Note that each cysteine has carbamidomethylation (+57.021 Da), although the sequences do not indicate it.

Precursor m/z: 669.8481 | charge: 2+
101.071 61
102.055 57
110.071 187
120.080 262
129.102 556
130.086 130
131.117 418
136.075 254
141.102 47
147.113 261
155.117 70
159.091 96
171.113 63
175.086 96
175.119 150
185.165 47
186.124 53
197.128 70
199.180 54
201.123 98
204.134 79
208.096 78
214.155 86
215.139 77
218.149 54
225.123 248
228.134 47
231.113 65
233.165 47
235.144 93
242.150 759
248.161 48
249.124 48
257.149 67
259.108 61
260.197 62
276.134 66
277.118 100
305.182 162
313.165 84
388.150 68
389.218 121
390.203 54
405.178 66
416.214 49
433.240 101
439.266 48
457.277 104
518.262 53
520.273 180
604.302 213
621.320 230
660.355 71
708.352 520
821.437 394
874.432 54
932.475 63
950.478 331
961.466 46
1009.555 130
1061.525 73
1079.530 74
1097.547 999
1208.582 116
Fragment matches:
y1 147.113
y2 204.134
y3 305.182
y4 433.240
y5 520.273
y6 621.320
y7 708.352
y8 821.437
y9 950.478
y10 1097.547
b2 242.150
b3 389.218
b4 518.262
y1-H2O 129.102
y1-NH3 130.086
y2-H2O 186.124
y4-NH3 416.214
y9-H2O 932.475
y10-H2O 1079.530
y11-NH3 1208.582
b2-NH3 225.123
a2 214.155
internal-LS 201.123
internal-FE-CO 249.124
internal-FE-H2O 259.108
internal-QF 276.134
internal-FE 277.118
internal-FEL 390.203
internal-QFE 405.178
Q immonium 101.071
E immonium 102.055
F immonium 120.080
Putative peptide: IQFELSTSQTGK 99%
Elemental formula: C58H95N15O21; Precursor mass error: -0.8 ppm; Intensity explained: 68%; Cleavages seen: 10 of 11

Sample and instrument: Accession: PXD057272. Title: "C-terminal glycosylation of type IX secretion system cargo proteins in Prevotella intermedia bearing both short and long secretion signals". Organism of origin: Prevotella intermedia ATCC 25611 = DSM 20706. Conditions of this sample: strain: ATCC 25611; medium: brain-heart infusion and tryptic soy broth with hemin, vitamin K and cysteine; time: 24 h growth. Digestion: trypsin. Instrument | Orbitrap Fusion Lumos.